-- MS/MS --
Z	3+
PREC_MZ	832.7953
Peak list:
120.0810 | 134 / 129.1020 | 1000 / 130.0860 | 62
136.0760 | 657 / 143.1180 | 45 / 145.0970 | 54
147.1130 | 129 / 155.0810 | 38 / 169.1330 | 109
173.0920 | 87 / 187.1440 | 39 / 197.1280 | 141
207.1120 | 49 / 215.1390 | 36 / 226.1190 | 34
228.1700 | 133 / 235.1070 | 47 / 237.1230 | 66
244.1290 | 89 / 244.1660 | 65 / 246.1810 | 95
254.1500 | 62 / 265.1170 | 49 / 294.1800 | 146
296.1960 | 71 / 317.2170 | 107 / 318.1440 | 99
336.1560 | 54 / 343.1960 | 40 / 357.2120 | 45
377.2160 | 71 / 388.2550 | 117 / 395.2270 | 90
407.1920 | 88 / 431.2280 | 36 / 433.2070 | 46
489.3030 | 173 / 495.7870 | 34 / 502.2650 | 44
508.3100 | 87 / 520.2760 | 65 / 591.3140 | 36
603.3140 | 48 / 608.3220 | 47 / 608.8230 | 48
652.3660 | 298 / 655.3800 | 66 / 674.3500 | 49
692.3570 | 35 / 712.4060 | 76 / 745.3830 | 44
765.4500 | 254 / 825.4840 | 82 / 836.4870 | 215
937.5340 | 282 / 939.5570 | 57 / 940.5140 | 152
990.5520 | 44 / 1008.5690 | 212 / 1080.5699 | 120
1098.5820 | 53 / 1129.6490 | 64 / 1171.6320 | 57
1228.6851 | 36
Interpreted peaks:
147.1130	y1
246.1810	y2
317.2170	y3
388.2550	y4
489.3030	y5
652.3660	y6
765.4500	y7
836.4870	y8
937.5340	y9
1008.5690	y10
1171.6320	y11
228.1700	b2
939.5570	b9
129.1020	y1-H2O
130.0860	y1-NH3
990.5520	y10-H2O
495.7870	y10-H2O(2+)
145.0970	int AT-CO
155.0810	int AT-H2O
169.1330	int PV-CO
173.0920	int AT
187.1440	int TL-CO
197.1280	int PV
207.1120	int YA-CO
215.1390	int TL
226.1190	int ATA-H2O
235.1070	int YA
237.1230	int TY-CO
244.1290	int ATA
265.1170	int TY
294.1800	int PPV
318.1440	int TYA-H2O
336.1560	int TYA
343.1960	int TAAV
357.2120	int ATAL
395.2270	int PPVT
407.1920	int YATA
433.2070	int FGLD
508.3100	int PPVTL
655.3800	int PPVTLF
120.0810	imm F
136.0760	imm Y
Leading candidate: VKPPVTLFGLDGTYATALYTAAVK
Certainty: 0.99
Lower-ranked matches: -
Mods: none | Formula: C118H186N26O33 | Calculated monoisotopic mass: 2495.3676 Da | Mass error: -1.4 ppm | Backbone bonds with an ion: 13 of 23 | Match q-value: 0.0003 | Protein match: ATP synthase subunit 5, mitochondrial (atp-5, Q9P602) | Residues the ladder does not order: V1-K2, P3-G9, L10-T13

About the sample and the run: The specimen is from Neurospora crassa. Recorded for this sample: strain: FGSC 2489; genotype: wild type; medium: Vogel's salts, pre-grown on 2% sucrose; treatment: glucomannodextrins; dose: 2 mM; time: 2 minute. Proteins were subjected to digestion with trypsin. Instrument used: Q Exactive.